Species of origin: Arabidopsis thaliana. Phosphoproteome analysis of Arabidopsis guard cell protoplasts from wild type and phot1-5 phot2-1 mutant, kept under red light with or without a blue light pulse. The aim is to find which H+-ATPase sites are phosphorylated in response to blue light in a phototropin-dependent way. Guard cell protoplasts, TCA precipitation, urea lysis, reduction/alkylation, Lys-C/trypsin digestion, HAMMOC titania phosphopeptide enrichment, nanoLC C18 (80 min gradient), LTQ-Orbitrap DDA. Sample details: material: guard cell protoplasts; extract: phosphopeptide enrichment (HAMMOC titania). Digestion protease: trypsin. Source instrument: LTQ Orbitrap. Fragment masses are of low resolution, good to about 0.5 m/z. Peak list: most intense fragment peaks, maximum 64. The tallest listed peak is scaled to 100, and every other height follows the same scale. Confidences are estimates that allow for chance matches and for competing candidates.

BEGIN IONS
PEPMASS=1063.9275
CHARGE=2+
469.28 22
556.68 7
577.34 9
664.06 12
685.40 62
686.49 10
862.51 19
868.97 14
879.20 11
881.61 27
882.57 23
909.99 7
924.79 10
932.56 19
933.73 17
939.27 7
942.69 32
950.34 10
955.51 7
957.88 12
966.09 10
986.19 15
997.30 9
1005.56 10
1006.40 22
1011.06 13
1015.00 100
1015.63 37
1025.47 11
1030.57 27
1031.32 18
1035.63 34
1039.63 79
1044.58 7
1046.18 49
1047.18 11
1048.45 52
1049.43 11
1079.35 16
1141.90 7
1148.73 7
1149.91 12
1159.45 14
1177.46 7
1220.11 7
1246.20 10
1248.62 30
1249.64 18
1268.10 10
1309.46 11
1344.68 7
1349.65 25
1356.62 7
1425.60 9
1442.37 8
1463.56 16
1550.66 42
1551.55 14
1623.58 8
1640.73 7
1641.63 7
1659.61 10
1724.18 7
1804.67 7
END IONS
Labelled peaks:
469.28  y3 +YMR
685.40  y5 +SE
881.61  y7 +PV
1048.45  y8 +S[Phospho]
1177.46  y9 +E
1248.62  y10 +A
1349.65  y11 +T
1463.56  y12 +N
1550.66  y13 +S
868.97  y14²⁺ +W
942.69  y15²⁺ +F
1006.40  y16²⁺ +Q
577.34  b4
879.20  b7 +SNT
1442.37  b12
1159.45  y9-H2O
862.51  b7-NH3
932.56  b8-H2O
1148.73  b10-H3PO4
1344.68  b12-H3PO4
1425.60  b12-NH3
1640.73  b14-H2O
1804.67  b15-NH3
950.34  b8 or y8-H3PO4
1079.35  b9 or y9-H3PO4
1015.00  prec-H3PO4²⁺
686.49  y5 M+1
1049.43  y8 M+1
1249.64  y10 M+1
1551.55  y13 M+1
Sequence: DQFWSNTAES[Phospho]PVSEYMR
Assignment confidence: 0.99
Modifications: phosphorylation on S10; Neutral mass: 2125.840 Da